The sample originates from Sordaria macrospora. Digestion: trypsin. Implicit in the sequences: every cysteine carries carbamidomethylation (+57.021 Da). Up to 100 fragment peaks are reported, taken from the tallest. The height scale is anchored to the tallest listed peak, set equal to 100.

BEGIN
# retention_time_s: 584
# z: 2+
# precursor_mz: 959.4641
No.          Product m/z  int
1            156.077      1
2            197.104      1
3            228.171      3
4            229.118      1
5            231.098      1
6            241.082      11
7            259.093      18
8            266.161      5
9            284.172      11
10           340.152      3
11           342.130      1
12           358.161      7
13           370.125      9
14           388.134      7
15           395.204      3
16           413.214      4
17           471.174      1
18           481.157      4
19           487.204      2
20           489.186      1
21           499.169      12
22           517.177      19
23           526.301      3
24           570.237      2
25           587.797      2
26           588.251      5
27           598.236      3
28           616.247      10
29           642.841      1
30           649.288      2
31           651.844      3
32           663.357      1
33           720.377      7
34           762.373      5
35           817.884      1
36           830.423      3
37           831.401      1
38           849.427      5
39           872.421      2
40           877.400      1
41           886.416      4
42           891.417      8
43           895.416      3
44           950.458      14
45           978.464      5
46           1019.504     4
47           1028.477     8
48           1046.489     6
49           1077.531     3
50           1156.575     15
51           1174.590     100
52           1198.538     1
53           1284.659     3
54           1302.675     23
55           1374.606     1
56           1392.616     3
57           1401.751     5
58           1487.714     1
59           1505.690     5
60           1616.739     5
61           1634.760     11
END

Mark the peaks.
  1174.590 y10
  1302.675 y11
  517.177 b4
  259.093 b2
  1156.575 y10-H2O
  950.458 precursor-H2O²⁺
  499.169 b4-H2O
  1634.760 b14
  241.082 b2-H2O
  284.172 y2
  616.247 b5
  370.125 b3-H2O
  388.134 b3
  358.161 internal-EEV
  720.377 y6
  1401.751 y12
  1505.690 b13
  588.251 a5
  978.464 y8
  266.161 y2-H2O
  849.427 y7
  1616.739 b14-H2O
  413.214 y3
  886.416 b15²⁺
  598.236 b5-H2O
  1284.659 y11-H2O
  1077.531 y9
  228.171 internal-VK
  526.301 y4
  395.204 y3-H2O
  340.152 internal-EEV-H2O
  651.844 y11²⁺
  830.423 y14²⁺
  1392.616 b12
  487.204 internal-EEEV
  587.797 y10²⁺
  877.400 b15-H2O²⁺
  642.841 y11-H2O²⁺
  1198.538 b10
  1487.714 b13-H2O
  1374.606 b12-H2O
  663.357 y5
  817.884 b14²⁺
  231.098 a2
  489.186 a4
  229.118 internal-EV
  831.401 y7-H2O

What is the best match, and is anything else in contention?
EEEEVKPVEEGHLEHK (very high)

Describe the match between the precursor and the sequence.
The theoretical m/z is 959.4631, which gives an error of +1.1 ppm.

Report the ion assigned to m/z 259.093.
The identity of the m/z 259.093 peak is b2: the first 2 residues (EE), charge 1+.

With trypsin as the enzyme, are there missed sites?
No, none.